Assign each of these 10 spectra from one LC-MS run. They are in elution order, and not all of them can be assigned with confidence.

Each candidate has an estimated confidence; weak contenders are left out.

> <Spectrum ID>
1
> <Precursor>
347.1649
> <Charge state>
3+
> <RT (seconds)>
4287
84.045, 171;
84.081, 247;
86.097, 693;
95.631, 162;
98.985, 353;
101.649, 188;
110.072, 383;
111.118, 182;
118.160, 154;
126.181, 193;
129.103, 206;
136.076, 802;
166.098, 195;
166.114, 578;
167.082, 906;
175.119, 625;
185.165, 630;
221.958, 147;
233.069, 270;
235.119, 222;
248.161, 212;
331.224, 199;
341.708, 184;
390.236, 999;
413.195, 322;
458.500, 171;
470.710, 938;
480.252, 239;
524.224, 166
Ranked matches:
* VDDYTDRR, very likely, 95%
Theoretical neutral mass: 1038.4730 Da
Neutral mass: 1038.473 Da
Ion assignments:
175.119	y1
331.224	y2
166.114	y2²⁺
413.195	y6²⁺
470.710	y7²⁺
136.076	imm(Y)

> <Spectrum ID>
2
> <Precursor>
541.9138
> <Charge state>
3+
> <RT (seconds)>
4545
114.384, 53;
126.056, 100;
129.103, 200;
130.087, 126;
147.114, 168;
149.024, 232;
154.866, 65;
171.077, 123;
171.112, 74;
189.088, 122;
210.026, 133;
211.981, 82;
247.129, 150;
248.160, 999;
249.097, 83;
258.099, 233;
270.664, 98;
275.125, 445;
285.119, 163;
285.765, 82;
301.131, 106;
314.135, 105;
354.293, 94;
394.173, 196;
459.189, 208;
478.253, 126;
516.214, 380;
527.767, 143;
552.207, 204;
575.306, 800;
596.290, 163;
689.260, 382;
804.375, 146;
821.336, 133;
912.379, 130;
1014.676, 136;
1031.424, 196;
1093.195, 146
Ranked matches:
* ESSEHHLDNPTETK, near certain, 99%
Theoretical neutral mass: 1622.7172 Da
Neutral mass: 1622.720 Da
Ion assignments:
147.114	y1
248.160	y2
478.253	y4
575.306	y5
804.375	y7
527.767	y9²⁺
596.290	y10²⁺
129.103	y1-H2O
130.087	y1-NH3
394.173	y7-NH3²⁺
552.207	b5-H2O
689.260	b6-H2O
459.189	b8-H2O²⁺
1031.424	b9-H2O
516.214	b9-H2O²⁺
189.088	a2
247.129	HH-CO internal
275.125	HH internal

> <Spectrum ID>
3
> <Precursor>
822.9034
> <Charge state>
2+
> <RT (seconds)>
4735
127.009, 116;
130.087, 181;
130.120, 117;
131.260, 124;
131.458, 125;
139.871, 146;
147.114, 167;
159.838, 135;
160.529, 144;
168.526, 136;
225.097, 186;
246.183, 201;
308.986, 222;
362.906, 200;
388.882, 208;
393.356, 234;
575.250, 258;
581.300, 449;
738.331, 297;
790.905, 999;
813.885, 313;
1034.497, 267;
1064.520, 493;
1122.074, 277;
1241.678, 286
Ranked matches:
* TTHSSHSGGLVSTM[Oxidation]VK, toss-up, 60%
Neutral mass: 1643.792 Da
Ion assignments:
147.114	y1
246.183	y2
581.300	y5
1064.520	b11
130.087	y1-NH3
790.905	p-CH4SO²⁺
813.885	p-H2O²⁺

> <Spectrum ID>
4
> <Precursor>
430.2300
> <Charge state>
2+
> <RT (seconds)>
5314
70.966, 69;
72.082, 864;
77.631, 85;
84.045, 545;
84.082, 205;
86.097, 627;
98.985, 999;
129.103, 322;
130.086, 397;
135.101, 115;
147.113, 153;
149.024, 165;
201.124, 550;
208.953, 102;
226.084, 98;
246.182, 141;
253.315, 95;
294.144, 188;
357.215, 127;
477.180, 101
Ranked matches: unidentified
Neutral mass: 858.445 Da

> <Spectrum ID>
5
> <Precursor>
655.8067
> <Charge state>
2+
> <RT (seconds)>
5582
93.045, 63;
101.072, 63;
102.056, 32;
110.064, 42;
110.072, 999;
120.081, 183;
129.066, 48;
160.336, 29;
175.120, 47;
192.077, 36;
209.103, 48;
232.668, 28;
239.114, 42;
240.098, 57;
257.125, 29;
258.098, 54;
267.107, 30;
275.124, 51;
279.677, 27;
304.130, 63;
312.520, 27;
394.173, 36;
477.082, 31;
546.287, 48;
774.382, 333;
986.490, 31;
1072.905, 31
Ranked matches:
* SSFSQPMPHHR, very likely, 90%
Theoretical neutral mass: 1309.5986 Da
Neutral mass: 1309.599 Da
Ion assignments:
175.120	y1
546.287	y4
774.382	y6
304.130	b3-H2O
275.124	HH internal
101.072	imm(Q)
110.072	imm(H)
120.081	imm(F)

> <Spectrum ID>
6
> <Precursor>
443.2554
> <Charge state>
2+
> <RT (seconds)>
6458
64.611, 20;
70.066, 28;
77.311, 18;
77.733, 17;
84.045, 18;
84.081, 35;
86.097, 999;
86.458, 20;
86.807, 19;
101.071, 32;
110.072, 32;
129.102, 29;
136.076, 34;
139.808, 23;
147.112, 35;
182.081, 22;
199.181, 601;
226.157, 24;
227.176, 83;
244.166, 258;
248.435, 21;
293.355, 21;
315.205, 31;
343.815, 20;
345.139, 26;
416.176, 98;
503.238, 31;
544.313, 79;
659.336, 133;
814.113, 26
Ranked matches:
* LLDTQAPK, very likely, 85%
Theoretical neutral mass: 884.4967 Da
Neutral mass: 884.496 Da
Ion assignments:
147.112	y1
244.166	y2
315.205	y3
544.313	y5
659.336	y6
227.176	b2
129.102	y1-H2O
226.157	y2-H2O
199.181	a2
345.139	DTQ internal
416.176	DTQA internal
70.066	imm(P)
84.045	imm(Q-NH3)
84.081	imm(K-NH3)
86.097	imm(L/I)
101.071	imm(Q)

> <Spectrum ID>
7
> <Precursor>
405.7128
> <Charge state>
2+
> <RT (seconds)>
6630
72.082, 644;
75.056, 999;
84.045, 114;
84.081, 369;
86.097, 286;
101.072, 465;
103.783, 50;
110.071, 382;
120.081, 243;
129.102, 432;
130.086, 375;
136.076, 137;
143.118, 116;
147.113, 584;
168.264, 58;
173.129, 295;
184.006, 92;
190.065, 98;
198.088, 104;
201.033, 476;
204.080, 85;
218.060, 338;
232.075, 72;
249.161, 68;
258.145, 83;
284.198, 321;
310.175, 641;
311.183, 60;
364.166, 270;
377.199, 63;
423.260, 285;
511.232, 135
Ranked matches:
* GC[Carbamidomethyl]AVLYK, very likely, 95%
Theoretical neutral mass: 809.4106 Da
Neutral mass: 809.411 Da
Ion assignments:
147.113	y1
310.175	y2
423.260	y3
377.199	y6²⁺
218.060	b2
129.102	y1-H2O
130.086	y1-NH3
190.065	a2
284.198	AVL internal
72.082	imm(V)
84.081	imm(K-NH3)
86.097	imm(L/I)
136.076	imm(Y)

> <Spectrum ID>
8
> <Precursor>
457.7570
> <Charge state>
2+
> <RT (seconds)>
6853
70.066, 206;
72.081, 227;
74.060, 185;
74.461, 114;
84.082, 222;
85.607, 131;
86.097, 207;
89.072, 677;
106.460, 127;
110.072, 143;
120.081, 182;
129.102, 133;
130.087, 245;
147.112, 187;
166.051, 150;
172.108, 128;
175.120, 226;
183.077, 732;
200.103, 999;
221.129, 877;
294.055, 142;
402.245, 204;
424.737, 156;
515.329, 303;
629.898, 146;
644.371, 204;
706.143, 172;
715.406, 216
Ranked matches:
* AQAEILNR, very likely, 95%
Theoretical neutral mass: 913.4981 Da
Neutral mass: 913.499 Da
Ion assignments:
175.120	y1
402.245	y3
515.329	y4
644.371	y5
715.406	y6
200.103	b2
183.077	b2-NH3
172.108	a2
86.097	imm(L/I)

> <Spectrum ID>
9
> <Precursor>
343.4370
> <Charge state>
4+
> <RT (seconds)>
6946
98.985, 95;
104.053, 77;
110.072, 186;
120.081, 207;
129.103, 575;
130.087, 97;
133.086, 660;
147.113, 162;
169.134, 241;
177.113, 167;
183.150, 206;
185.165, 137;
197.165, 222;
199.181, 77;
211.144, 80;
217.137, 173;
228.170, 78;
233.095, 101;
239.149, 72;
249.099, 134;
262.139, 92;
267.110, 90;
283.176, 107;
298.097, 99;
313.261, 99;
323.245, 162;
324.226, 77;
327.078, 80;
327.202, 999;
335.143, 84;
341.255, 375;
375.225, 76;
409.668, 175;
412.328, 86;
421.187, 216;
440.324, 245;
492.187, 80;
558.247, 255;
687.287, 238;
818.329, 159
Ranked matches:
* KVIVIMEHC[Carbamidomethyl]NK, near certain, 99%
Theoretical neutral mass: 1369.7210 Da
Neutral mass: 1369.719 Da
Ion assignments:
147.113	y1
421.187	y3
558.247	y4
687.287	y5
818.329	y6
409.668	y6²⁺
228.170	b2
341.255	b3
440.324	b4
129.103	y1-H2O
130.087	y1-NH3
335.143	y5-H2O²⁺
211.144	b2-NH3
323.245	b3-H2O
324.226	b3-NH3
313.261	a3
412.328	a4
104.053	imm(M)
110.072	imm(H)

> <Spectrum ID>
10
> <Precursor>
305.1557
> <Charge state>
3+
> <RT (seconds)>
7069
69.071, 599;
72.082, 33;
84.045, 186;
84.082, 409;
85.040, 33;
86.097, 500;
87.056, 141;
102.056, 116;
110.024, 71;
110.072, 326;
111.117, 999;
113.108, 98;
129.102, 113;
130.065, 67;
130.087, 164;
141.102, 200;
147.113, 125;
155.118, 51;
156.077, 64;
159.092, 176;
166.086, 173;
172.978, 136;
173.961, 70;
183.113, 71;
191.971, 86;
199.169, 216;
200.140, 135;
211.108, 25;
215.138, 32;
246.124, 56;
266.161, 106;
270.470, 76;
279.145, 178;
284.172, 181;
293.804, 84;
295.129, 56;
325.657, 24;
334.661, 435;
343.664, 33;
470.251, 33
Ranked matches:
* NLESWHK, very likely, 90%
Theoretical neutral mass: 912.4454 Da
Neutral mass: 912.445 Da
Ion assignments:
147.113	y1
284.172	y2
470.251	y3
279.145	y4²⁺
343.664	y5²⁺
129.102	y1-H2O
130.087	y1-NH3
266.161	y2-H2O
334.661	y5-H2O²⁺
211.108	b2-NH3
87.056	a1
200.140	a2
84.045	imm(E-H2O)
84.082	imm(K-NH3)
86.097	imm(L/I)
102.056	imm(E)
110.072	imm(H)
159.092	imm(W)

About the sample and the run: Recorded for this sample: organism: Helicobacter pylori. The protease used was trypsin.